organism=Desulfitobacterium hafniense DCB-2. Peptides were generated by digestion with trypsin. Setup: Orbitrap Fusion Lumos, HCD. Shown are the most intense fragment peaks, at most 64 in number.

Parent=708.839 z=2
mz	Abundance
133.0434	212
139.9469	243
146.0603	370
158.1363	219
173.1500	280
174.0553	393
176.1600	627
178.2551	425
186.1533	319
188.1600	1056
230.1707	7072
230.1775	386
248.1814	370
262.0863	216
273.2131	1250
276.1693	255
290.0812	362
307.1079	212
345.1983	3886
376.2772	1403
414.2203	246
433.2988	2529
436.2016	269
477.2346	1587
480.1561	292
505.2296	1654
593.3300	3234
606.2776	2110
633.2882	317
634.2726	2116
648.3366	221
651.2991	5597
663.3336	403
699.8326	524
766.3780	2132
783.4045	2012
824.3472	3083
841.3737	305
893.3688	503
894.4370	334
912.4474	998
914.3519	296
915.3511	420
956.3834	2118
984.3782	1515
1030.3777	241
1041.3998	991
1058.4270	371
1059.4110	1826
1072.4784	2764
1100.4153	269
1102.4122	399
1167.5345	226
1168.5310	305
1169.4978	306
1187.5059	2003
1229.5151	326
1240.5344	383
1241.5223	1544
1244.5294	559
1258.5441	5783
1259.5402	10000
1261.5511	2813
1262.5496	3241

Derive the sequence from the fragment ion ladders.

With m/z 708.839 and charge 2+, the precursor has a neutral mass of 1415.663 Da.

Start at 19.018 (water plus a proton) and follow the y series from the C-terminus:
y1 376.2772: +357.2594 = K(+229.16)
y2 433.2988: +57.0216 = G
y3 593.3300: +160.0312 = C(+57.02)
y4 783.4045: +190.0745 = W(+3.99)
y5 912.4474: +129.0429 = E
y6 1072.4784: +160.0310 = C(+57.02)
Last y ion to whole peptide (MH+): 344.19 = D with the terminal +229.16

b ions: N-terminus first, starting mass one proton (1.007):
b1 345.1983: +344.1910 = D with the terminal +229.16
b2 505.2296: +160.0313 = C(+57.02)
b3 634.2726: +129.0430 = E
b4 824.3472: +190.0746 = W(+3.99)
b5 984.3782: +160.0310 = C(+57.02)
b6 1041.3998: +57.0216 = G
Gap from the last b ion to MH+ - H2O: 357.26 = K(+229.16)

The peptide [+229.1629]-DC[+57.0215]EW[+3.9949]C[+57.0215]GK[+229.1629] is the match, with a theoretical mass of 1415.658 Da.

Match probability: 90%
Fragment ions: 376.2772 [y1], 433.2988 [y2], 593.3300 [y3], 783.4045 [y4], 912.4474 [y5], 1072.4784 [y6], 345.1983 [b1], 505.2296 [b2], 634.2726 [b3], 824.3472 [b4], 984.3782 [b5], 1041.3998 [b6], 766.3780 [y4-NH3], 894.4370 [y5-H2O], 477.2346 [a2], 606.2776 [a3], 956.3834 [a5], 699.8326 [precursor-H2O++], 480.1561 [C[+57.0215]EW[+3.9949] internal], 133.0434 [immonium C(cam)], 230.1707 [cleaved tag]